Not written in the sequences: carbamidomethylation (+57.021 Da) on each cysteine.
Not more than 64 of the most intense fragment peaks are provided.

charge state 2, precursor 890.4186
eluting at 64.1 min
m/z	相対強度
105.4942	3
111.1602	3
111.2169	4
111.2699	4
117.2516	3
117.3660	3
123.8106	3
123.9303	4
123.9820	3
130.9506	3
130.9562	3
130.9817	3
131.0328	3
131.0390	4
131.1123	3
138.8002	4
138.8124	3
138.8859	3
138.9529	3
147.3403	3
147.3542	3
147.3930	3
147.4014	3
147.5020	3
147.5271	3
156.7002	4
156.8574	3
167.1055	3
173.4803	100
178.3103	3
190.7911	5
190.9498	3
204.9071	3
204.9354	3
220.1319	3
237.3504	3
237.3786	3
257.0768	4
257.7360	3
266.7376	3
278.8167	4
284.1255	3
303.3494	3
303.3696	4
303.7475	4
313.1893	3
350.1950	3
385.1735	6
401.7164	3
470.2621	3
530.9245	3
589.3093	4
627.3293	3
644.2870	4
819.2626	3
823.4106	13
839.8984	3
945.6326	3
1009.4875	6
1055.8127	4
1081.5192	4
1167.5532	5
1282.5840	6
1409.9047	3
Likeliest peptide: TPADIDSAWAYAQTGGR
Reliability: probable, 90%
Other possibilities: none found
Mass error: +0.2 ppm
Explained intensity: 13%
Backbone bonds with an ion: 7 of 16
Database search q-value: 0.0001
Species: Nitratidesulfovibrio vulgaris
Precursor neutral mass: 1778.823 Da
Order taken from the database: P2-D4, S7-A8, A10-Y11, A12-R17
Assignments: 823.41 y8+, 385.17 b4+, 1282.58 y12+, 1009.49 y9+, 1167.55 y11+, 589.31 y6+, 839.90 y16++

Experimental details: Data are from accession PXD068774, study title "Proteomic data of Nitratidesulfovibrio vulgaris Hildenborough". The specimen is from Nitratidesulfovibrio vulgaris str. Hildenborough. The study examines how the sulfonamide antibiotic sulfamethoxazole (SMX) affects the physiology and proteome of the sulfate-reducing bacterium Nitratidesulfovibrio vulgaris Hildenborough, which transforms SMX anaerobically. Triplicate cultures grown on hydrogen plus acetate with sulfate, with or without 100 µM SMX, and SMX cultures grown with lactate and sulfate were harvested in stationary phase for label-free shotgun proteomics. Experimental condition: strain: Hildenborough DSM 644; material: whole cell pellet; treatment: no sulfamethoxazole; dose: 0 µM; medium: hydrogen, acetate, sulfate; time: day 31, late stationary phase; extract: tryptic digest of crude extract. Protein cleavage by trypsin. Instrument: Orbitrap Fusion; fragmentation: HCD.